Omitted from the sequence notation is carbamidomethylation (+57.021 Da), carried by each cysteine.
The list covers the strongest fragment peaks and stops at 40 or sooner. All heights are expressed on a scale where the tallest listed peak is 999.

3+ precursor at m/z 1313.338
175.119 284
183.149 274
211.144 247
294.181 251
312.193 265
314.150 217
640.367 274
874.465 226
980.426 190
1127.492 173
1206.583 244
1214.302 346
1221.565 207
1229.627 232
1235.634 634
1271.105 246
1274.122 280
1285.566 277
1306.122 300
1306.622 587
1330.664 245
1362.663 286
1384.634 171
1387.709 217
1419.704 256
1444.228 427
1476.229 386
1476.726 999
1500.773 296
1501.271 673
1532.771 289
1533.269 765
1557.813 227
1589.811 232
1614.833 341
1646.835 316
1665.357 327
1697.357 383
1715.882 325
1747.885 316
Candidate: FSPLTTNLINLLAENGRLSNTQGVVSAFSTM[Oxidation]M[Oxidation]SVHR, 90%
Molecular formula: C169H277N49O55S2; Monoisotopic mass: 3936.9826 Da; Share of listed intensity explained: 63%; Bond coverage: 9 of 35; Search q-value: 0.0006; From protein: ATP synthase peripheral stalk subunit OSCP, mitochondrial (ATP5PO, P48047); Residues: 101-136; Observed mass: 3936.992 Da; Order not fixed by the main ion series: F1-L8, N10-L11, A13-V24, S26-A27, S29-H35
Ions assigned: 175.12 y1, 294.18 int(PLT-H2O), 312.19 int(PLT), 314.15 b3-H2O, 640.37 int(PLTTNL), 874.47 b8, 980.43 y8, 1127.49 y9, 1221.57 y11-CH4SO, 1274.12 y24-CH4SO(2+), 1285.57 y11, 1306.12 y24(2+), 1306.62 y24(2+)+i, 1330.66 y25-CH4SO(2+), 1362.66 y25(2+), 1384.63 y12, 1419.70 y13-CH4SO, 1444.23 y27-CH4SO(2+), 1476.23 y27(2+), 1476.73 y14-CH4SO, 1500.77 y28-CH4SO(2+), 1501.27 y28-CH4SO(2+)+i, 1532.77 y28(2+), 1533.27 y28(2+)+i

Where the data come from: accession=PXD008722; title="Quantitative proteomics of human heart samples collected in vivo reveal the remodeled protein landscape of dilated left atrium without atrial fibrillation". Species: Homo sapiens. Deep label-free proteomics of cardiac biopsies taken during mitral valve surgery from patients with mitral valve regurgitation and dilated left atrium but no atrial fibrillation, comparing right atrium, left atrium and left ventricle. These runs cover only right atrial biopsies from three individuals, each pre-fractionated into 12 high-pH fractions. The sample: material: right atrium biopsy; clinical group: mitral valve regurgitation; fraction: 7. Proteolytic enzyme: trypsin. Instrument: Q Exactive, HCD.